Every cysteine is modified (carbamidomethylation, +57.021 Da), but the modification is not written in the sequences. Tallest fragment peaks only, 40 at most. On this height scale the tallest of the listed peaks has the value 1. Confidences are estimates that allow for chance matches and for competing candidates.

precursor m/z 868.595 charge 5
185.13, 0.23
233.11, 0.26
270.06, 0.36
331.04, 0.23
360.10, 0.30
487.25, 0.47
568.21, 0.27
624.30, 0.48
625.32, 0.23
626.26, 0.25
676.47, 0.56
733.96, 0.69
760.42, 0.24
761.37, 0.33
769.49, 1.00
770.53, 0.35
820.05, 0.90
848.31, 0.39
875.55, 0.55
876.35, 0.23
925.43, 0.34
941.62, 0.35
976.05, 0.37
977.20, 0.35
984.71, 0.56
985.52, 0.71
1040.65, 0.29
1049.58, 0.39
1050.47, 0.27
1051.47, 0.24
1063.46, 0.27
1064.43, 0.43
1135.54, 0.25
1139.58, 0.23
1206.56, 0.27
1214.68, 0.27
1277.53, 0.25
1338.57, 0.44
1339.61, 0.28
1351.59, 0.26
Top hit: unidentified
Precursor neutral mass: 4337.939 Da

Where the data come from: The specimen is from Homo sapiens. Acquired on Orbitrap Fusion. Fragments were measured at unit resolution, so match them within 0.5 m/z.